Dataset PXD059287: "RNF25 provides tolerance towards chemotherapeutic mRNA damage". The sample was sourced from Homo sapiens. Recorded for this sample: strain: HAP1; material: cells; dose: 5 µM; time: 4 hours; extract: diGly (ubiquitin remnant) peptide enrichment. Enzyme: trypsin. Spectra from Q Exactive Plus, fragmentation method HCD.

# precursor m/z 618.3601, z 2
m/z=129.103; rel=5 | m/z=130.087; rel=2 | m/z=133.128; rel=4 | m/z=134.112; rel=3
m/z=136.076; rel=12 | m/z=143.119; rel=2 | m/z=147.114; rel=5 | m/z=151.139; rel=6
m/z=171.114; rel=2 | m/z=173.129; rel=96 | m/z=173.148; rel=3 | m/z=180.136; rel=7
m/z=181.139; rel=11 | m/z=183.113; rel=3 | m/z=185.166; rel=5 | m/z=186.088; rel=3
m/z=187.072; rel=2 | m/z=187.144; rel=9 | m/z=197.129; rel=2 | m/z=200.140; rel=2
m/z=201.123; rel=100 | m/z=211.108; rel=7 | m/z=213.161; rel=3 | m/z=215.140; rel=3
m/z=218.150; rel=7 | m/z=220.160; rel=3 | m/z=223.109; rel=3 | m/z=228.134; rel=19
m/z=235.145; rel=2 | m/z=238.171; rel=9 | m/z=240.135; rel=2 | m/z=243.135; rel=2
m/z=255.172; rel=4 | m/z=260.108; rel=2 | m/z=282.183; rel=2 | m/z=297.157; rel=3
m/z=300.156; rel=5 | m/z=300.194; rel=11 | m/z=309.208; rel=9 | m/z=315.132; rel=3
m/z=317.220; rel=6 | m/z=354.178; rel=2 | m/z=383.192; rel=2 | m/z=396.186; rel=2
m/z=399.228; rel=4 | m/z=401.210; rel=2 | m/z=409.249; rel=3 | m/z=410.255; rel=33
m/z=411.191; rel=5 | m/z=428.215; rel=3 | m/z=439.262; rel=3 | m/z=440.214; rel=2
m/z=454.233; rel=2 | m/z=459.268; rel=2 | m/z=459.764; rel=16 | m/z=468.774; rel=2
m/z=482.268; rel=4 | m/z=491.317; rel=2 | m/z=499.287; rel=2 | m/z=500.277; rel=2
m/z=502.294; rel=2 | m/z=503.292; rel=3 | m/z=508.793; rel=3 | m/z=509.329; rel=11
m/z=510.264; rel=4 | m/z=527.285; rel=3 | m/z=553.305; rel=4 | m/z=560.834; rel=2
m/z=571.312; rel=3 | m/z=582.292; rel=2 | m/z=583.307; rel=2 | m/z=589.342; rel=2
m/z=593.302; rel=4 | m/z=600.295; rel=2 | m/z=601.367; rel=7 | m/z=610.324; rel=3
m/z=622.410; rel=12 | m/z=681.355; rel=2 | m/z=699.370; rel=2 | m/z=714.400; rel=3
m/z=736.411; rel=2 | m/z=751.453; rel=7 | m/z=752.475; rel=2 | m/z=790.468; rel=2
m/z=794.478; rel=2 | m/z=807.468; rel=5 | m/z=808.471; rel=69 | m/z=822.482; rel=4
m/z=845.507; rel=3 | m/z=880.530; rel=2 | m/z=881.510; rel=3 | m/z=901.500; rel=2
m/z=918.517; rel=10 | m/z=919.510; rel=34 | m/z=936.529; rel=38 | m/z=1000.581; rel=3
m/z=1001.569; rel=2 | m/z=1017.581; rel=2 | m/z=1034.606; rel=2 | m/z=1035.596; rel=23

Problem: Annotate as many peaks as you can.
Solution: y1 at 151.139, y2 at 238.171, y3 at 309.208, y4 at 410.255, y5 at 509.329, y6 at 622.410, y7 at 751.453, y8 at 808.471, y9 at 936.529, y9²⁺ at 468.774, y10 at 1035.596, b2 at 201.123, b3 at 300.194, y1-H2O at 133.128, y1-NH3 at 134.112, y2-H2O at 220.160, y5-H2O at 491.317, y8-H2O at 790.468, y9-H2O at 918.517, y9-NH3 at 919.510, y9-H2O²⁺ at 459.764, y10-H2O at 1017.581, b2-H2O at 183.113, b3-H2O at 282.183, a2 at 173.129, internal-LV-CO at 185.166, internal-QG at 186.088, internal-GE at 187.072, internal-VQ-CO at 200.140, internal-LV at 213.161, internal-EL-CO at 215.140, internal-VQ at 228.134, internal-EL at 243.135, internal-GEL at 300.156, internal-QGE at 315.132, internal-GELV at 399.228, internal-QGEL at 428.215

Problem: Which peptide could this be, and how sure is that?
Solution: SLVQGELVTASK(+4.03) [confident, 99%]

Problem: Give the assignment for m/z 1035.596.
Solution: m/z 1035.596 = y10; the last 10 residues (VQGELVTASK), charge 1+.

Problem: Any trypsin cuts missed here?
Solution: No missed cleavages.